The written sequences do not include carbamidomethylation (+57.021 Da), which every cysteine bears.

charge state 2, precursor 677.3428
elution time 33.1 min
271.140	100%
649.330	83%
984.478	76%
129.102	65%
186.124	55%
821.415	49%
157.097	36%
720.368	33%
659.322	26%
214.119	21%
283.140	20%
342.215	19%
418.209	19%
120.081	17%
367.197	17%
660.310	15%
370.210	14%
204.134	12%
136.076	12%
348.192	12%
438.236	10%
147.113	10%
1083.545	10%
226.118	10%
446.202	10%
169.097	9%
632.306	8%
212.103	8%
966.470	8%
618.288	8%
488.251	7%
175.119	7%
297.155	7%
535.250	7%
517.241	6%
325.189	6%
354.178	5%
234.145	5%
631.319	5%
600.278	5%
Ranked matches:
* GVNVYTAPNAYGK, 0.99
Elemental formula: C61H92N16O19
Mass error: -1.0 ppm
Share of listed intensity explained: 82%
Bonds covered: 10 of 12
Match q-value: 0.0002
Stretches of unproven order: G1-V2, P8-N9
Fragment annotation:
- y1 +K, 147.113
- y2 +G, 204.134
- y3 +Y, 367.197
- y4 +A, 438.236
- y6 +PN, 649.330
- y7 +A, 720.368
- y8 +T, 821.415
- y9 +Y, 984.478
- y10 +V, 1083.545
- b2 +GV, 157.097
- b3 +N, 271.140
- b4 +V, 370.210
- y2-H2O, 186.124
- y5-NH3, 535.250
- y6-NH3, 632.306
- y9-H2O, 966.470
- a2, 129.102
- a4, 342.215
- int AP, 169.097
- int PN, 212.103
- int VN, 214.119
- int APN, 283.140
- int APNA, 354.178
- int PNAY, 446.202
- immonium Y, 136.076

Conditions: Conditions of this sample: organism: Metallosphaera javensis and Candidatus Micrarchaeota ARM-1; material: whole cells; treatment: co-culture with symbiont ARM-1. Proteins were digested with trypsin. MS instrument: Orbitrap Exploris 480 | fragmentation: HCD.